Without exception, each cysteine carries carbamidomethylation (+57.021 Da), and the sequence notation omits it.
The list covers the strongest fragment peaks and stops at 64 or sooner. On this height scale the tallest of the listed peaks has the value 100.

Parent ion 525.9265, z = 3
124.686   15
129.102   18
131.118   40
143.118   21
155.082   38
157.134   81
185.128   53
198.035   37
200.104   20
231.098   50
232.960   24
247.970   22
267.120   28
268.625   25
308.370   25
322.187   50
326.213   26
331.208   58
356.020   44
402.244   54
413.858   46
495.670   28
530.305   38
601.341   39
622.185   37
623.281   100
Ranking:
* LQDSETEATAQAVGR (0.90)
Modifications: none | Precursor mass error: +2.6 ppm | Bond coverage: 4 of 14 | Observed mass: 1574.758 Da | Residues whose order the peaks leave open: L1-T9, V13-R15
Labelled peaks: 331.21 -> y3, 402.24 -> y4, 530.31 -> y5, 601.34 -> y6

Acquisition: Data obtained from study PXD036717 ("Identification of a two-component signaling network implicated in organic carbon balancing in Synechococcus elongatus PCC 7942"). Species sampled: Synechococcus elongatus PCC 7942 = FACHB-805. The enzyme used for digestion was trypsin. MS instrument: Q Exactive. These are deconvoluted peaks, so an ion of higher charge, the precursor included, can appear at its 1+ m/z.